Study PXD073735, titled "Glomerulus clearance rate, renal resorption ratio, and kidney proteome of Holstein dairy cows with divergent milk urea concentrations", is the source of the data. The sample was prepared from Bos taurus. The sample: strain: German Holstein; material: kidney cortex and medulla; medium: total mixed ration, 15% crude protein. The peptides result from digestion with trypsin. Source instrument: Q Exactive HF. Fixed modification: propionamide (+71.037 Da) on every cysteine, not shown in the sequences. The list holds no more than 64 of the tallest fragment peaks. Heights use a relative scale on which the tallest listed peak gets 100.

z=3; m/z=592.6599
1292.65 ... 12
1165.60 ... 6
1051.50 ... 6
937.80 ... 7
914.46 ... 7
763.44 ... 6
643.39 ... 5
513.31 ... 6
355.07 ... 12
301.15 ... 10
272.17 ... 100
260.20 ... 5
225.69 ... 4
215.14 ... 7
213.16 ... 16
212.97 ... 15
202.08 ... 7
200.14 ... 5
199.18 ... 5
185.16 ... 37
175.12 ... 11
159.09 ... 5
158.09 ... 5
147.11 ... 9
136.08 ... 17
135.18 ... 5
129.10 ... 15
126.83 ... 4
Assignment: VLSNVVIHLLGDEDPR (90%)
PTMs: none
Elemental formula: C78H130N22O25
Calculated mass: 1774.9577 Da
Explained intensity: 59%
Cleavages seen: 6 of 15
Taxon: Bos taurus
Annotation:
1292.65 ... 12 "unassigned"
1165.60 ... 6 "unassigned"
1051.50 ... 6 "y9"
937.80 ... 7 "unassigned"
914.46 ... 7 "y8"
763.44 ... 6 "unassigned"
643.39 ... 5 "unassigned"
513.31 ... 6 "b5"
355.07 ... 12 "unassigned"
301.15 ... 10 "internal-SNV"
272.17 ... 100 "y2"
260.20 ... 5 "unassigned"
225.69 ... 4 "unassigned"
215.14 ... 7 "unassigned"
213.16 ... 16 "b2"
212.97 ... 15 "unassigned"
202.08 ... 7 "internal-SN"
200.14 ... 5 "unassigned"
199.18 ... 5 "unassigned"
185.16 ... 37 "a2"
175.12 ... 11 "y1"
159.09 ... 5 "unassigned"
158.09 ... 5 "y1-NH3"
147.11 ... 9 "unassigned"
136.08 ... 17 "unassigned"
135.18 ... 5 "unassigned"
129.10 ... 15 "unassigned"
126.83 ... 4 "unassigned"